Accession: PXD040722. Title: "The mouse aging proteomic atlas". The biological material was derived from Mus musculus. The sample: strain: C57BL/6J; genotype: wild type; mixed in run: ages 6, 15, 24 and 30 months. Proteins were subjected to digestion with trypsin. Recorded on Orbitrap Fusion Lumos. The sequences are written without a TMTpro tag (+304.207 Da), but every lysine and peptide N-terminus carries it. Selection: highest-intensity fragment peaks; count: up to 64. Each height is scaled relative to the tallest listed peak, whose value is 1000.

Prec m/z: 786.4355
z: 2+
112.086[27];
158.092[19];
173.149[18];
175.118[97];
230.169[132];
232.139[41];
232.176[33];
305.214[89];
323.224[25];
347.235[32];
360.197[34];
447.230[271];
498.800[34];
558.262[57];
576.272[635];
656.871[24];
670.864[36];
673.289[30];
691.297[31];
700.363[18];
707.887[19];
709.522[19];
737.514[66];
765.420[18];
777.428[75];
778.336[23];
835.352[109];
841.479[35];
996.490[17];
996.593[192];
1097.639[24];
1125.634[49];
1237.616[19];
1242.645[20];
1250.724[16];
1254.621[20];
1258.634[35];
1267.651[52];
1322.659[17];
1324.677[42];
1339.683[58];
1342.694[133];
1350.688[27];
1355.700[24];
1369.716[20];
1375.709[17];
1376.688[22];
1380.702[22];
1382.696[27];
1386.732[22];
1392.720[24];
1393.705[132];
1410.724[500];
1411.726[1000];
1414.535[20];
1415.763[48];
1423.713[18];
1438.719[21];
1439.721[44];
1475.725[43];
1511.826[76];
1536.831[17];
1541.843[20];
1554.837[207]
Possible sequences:
1) KGSDESQGR (99%)
Modified residues: only the fixed ones | Formula: C52[13C]14H112N16[15N]4O23 | Theoretical neutral mass: 1570.8560 Da | Matched intensity: 38% | Cleavages seen: 8 of 8 | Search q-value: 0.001 | Organism: Mus musculus | Precursor neutral mass: 1570.856 Da | Residues whose order the peaks leave open: none
What each peak is: 576.272 is y5, 447.230 is y4, 996.593 is b4, 835.352 is y8, 175.118 is y1, 305.214 is cleaved tag, 777.428 is prec-H2O++, 737.514 is b1, 558.262 is y5-H2O, 1125.634 is b5, 232.139 is y2, 670.864 is b7++, 498.800 is b4++, 360.197 is y3, 691.297 is y6, 673.289 is y6-H2O, 112.086 is R-NH3 immonium, 1097.639 is a5, 778.336 is y7, 158.092 is y1-NH3, 709.522 is a1